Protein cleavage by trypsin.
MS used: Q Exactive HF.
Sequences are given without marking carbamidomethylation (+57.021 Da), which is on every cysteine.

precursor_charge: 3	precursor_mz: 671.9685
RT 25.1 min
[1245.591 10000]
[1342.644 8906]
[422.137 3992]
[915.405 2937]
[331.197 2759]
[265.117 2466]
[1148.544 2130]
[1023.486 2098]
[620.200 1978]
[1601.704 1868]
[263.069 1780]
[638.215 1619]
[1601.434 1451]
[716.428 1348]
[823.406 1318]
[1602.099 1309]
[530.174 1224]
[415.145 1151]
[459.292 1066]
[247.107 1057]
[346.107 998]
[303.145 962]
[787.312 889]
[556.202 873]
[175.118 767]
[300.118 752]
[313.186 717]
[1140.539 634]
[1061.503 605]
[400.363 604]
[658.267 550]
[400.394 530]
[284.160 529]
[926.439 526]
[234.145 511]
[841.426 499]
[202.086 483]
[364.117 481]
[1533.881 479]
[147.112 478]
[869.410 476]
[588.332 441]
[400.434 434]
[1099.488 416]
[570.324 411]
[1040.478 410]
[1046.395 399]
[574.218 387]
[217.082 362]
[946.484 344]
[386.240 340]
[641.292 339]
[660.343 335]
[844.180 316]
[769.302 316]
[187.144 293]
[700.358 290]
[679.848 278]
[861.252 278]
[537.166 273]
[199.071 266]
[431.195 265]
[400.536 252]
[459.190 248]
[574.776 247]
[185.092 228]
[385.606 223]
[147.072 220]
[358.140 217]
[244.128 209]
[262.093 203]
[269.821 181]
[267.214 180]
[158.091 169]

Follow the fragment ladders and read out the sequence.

Taking the precursor at m/z 671.9685 with its charge of 3+, we get a neutral mass of 2012.884 Da.

Starting from water plus a proton (19.018), the y series reads from the C-terminus:
y1 147.112: +128.094 = K
y2 234.145: +87.033 = S
y3 331.197: +97.052 = P
y4 459.292: +128.095 = K
y5 588.332: +129.040 = E
y6 716.428: +128.096 = K
y8 946.484: +230.056 = maybe D + D
y9 1061.503: +115.019 = D
y10 1148.544: +87.041 = S
y11 1245.591: +97.047 = P
Final y -> MH+: 768.30 = residues not identified by this step

Sequence with mass gaps: [768.30]PSD[230.056]KEKPSK.

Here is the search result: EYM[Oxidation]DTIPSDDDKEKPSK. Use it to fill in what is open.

768.30: EYM[Oxidation]DTI, 768.300 by calculation
230.056: DD, 230.054 by calculation
Its calculated mass is 2012.888 Da, and the precursor gives 2012.884.

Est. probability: 99%
Peak labels:
147.112 → y1
234.145 → y2
331.197 → y3
459.292 → y4
588.332 → y5
716.428 → y6
946.484 → y8
1061.503 → y9
1148.544 → y10
574.776 → y10(2+)
1245.591 → y11
679.848 → y12(2+)
769.302 → b6
313.186 → y3-18
570.324 → y5-18
422.137 → b3-18
537.166 → b4-18
638.215 → b5-18
265.117 → a2
300.118 → int PSD
346.107 → int M[Oxidation]DT-18
364.117 → int M[Oxidation]DT
386.240 → int KEK
415.145 → int PSDD
530.174 → int PSDDD
658.267 → int PSDDDK
Likely also present: YRAEYSVGNQR/2 at m/z 671.83, with y1 175.118, y6 660.343, y7 823.406, b7 869.410, b8 926.439, y9 1023.486, b9 1040.478